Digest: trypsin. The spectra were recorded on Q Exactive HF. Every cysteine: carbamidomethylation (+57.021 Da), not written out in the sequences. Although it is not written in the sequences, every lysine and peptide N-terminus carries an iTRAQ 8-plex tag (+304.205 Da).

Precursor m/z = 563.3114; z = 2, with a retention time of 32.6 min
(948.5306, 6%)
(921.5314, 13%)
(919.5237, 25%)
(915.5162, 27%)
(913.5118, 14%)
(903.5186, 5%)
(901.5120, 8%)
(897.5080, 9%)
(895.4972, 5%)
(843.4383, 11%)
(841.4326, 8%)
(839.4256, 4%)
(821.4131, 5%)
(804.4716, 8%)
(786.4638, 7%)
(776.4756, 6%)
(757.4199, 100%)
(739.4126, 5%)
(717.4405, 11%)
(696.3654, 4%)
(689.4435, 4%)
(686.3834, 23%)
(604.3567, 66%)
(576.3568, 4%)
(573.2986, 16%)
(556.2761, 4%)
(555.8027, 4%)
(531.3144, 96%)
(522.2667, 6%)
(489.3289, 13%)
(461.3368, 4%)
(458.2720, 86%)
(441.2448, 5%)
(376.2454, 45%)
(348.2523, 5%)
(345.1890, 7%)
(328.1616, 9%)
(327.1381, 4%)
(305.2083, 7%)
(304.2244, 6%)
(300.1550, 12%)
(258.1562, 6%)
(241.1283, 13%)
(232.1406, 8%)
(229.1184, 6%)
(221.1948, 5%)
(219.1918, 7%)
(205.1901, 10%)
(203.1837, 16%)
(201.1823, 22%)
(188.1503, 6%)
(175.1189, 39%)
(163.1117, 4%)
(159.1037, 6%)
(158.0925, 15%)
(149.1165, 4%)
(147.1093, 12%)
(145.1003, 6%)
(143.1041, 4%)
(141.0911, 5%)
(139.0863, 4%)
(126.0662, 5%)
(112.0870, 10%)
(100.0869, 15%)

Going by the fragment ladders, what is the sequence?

The precursor has m/z 563.3114 and charge 2+, which gives a neutral mass of 1124.608 Da.

From a start of one proton (1.007), the b ions read from the N-terminal end:
b1 376.2454: +375.2381 = A with the terminal +304.21
b2 489.3289: +113.0835 = L/I
b3 604.3567: +115.0278 = D
b4 717.4405: +113.0838 = L/I
b5 804.4716: +87.0311 = S
Between the last b ion and the whole peptide (MH+ - H2O): 303.13 = a gap that could be M(+15.99) + R

Partial sequence: ALDLS[gap 303.13]. L = Leu or Ile.

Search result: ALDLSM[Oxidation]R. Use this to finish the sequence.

The gap of 303.13 is M[Oxidation]R, calculated 303.137.
Its calculated mass is 1124.617 Da, and the precursor gives 1124.608.

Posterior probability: 0.99
Annotation:
531.3144: precursor-CH4SO++
458.2720: y4-CH4SO+
604.3567: b3+
376.2454: b1+
175.1189: y1+
686.3834: y6-CH4SO+
573.2986: y5-CH4SO+
158.0925: y1-NH3+
489.3289: b2+
717.4405: b4+
112.0870: imm(R-NH3)
804.4716: b5+
305.2083: whole tag
786.4638: b5-H2O+
776.4756: a5+
258.1562: y2-CH4SO+
522.2667: y4+
348.2523: a1+
461.3368: a2+
576.3568: a3+
689.4435: a4+